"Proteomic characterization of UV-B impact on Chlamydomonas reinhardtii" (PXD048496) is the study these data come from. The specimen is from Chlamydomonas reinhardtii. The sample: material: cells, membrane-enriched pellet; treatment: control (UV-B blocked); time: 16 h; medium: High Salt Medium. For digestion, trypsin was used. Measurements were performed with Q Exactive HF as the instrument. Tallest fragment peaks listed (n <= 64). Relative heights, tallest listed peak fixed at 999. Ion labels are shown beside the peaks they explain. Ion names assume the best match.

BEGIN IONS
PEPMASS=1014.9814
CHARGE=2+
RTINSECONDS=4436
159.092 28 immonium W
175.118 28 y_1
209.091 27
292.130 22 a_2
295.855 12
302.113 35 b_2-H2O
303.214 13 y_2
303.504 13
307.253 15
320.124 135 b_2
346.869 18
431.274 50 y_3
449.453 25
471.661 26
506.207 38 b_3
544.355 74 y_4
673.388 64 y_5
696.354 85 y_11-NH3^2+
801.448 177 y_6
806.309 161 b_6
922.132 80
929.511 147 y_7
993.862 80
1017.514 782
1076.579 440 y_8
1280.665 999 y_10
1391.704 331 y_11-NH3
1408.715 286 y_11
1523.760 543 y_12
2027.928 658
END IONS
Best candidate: [Formyl]-YQWDQGFFQQEIQKR (confidence 0.90)
Molecular formula: C93H129N25O27 | Mass error: -0.4 ppm | Species: Chlamydomonas reinhardtii | Precursor neutral mass: 2027.948 Da | Residues whose order the peaks leave open: Y1-Q2